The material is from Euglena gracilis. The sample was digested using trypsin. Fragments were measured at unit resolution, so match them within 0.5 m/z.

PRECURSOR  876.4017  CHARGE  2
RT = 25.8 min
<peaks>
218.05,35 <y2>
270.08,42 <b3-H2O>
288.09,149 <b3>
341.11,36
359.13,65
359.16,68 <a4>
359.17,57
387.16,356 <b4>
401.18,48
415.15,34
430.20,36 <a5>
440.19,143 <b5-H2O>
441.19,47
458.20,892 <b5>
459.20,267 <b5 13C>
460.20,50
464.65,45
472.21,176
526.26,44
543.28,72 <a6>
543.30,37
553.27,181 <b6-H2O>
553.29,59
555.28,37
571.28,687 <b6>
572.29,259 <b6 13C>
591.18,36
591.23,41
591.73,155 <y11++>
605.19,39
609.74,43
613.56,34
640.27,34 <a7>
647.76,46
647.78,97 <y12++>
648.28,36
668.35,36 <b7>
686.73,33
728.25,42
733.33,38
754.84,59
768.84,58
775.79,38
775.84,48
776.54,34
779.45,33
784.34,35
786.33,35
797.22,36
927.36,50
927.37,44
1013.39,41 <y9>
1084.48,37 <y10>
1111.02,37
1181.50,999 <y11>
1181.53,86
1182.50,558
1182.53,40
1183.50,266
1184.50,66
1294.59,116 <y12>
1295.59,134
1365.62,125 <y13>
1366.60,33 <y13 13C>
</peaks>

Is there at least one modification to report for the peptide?
No modifications to list.

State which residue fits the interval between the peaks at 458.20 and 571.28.
Peak-to-peak difference 113.08; matches leucine or isoleucine (L/I), residue mass 113.08.

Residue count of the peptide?
Residue count: 17.

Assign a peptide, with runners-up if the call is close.
DTAVALPASGDDEEYAK [almost certain, 99%]

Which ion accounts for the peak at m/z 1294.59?
The ion y12 gives the peak at m/z 1294.59; it corresponds to the last 12 residues (LPASGDDEEYAK), charge 1+.

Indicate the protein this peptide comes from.
Oxygen-evolving enhancer protein 1, chloroplastic (PSBO, P46483), residues 259 to 275.